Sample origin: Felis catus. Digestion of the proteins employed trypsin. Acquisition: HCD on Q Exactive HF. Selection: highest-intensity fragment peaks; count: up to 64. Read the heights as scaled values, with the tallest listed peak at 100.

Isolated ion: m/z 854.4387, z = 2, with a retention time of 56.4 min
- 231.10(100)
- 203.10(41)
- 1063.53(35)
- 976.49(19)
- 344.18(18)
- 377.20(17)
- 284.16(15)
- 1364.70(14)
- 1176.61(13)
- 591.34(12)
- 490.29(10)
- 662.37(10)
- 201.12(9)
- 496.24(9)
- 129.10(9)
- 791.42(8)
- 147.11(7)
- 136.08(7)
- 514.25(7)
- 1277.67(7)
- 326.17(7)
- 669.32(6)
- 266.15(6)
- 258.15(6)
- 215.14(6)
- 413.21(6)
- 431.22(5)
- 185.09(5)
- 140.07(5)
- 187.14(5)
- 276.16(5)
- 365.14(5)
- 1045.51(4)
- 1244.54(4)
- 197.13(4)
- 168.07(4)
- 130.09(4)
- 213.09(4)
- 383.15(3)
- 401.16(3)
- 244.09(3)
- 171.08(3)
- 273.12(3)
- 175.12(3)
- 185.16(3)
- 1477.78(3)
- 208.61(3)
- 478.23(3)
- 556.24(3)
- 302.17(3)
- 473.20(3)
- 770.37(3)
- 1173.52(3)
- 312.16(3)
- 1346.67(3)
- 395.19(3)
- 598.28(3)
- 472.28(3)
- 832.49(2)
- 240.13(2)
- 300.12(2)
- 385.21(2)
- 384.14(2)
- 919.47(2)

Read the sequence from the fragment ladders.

Precursor: m/z 854.4387; charge: 2+; neutral mass: 1706.863 Da.

From the C-terminus, the y series, with water plus one proton (19.018) as its origin:
y1 147.11: +128.09 = K
y2 276.16: +129.05 = E
y3 377.20: +101.04 = T
y4 490.29: +113.09 = L/I
y5 591.34: +101.05 = T
y6 662.37: +71.03 = A
y7 791.42: +129.05 = E
y8 919.47: +128.05 = Q
y9 976.49: +57.02 = G
y10 1063.53: +87.04 = S
y11 1176.61: +113.08 = L/I
y12 1277.67: +101.06 = T
y13 1364.70: +87.03 = S
y14 1477.78: +113.08 = L/I
From the final y ion to the whole peptide (MH+): 230.09 = tentatively E + T, or M + V, order unknown

b series read N-terminus first; origin at a proton (1.007):
b2 231.10: +230.09 = tentatively E + T, or M + V, order unknown
b3 344.18: +113.08 = L/I
b4 431.22: +87.04 = S

Partial sequence: {230.09}LSTLSGQEATLTEK. Leu and Ile weigh the same, so both are written L.

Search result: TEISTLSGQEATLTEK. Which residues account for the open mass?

Gap 230.09 -> TE (230.090)
Calculated mass 1706.857 Da; observed 1706.863 Da.

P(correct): 99%
What each peak is: 129.10 -> y1-H2O+ | 130.09 -> y1-NH3+ | 147.11 -> y1+ | 187.14 -> internal-TL-CO | 197.13 -> internal-TL-H2O | 201.12 -> internal-IS | 203.10 -> a2+ | 213.09 -> b2-H2O+ | 215.14 -> internal-TL | 231.10 -> b2+ | 258.15 -> y2-H2O+ | 273.12 -> internal-SGQ | 276.16 -> y2+ | 284.16 -> internal-IST-H2O | 302.17 -> internal-IST | 326.17 -> b3-H2O+ | 344.18 -> b3+ | 377.20 -> y3+ | 413.21 -> b4-H2O+ | 431.22 -> b4+ | 472.28 -> y4-H2O+ | 490.29 -> y4+ | 514.25 -> b5-H2O+ | 591.34 -> y5+ | 662.37 -> y6+ | 791.42 -> y7+ | 919.47 -> y8+ | 976.49 -> y9+ | 1045.51 -> y10-H2O+ | 1063.53 -> y10+ | 1176.61 -> y11+ | 1277.67 -> y12+ | 1364.70 -> y13+ | 1477.78 -> y14+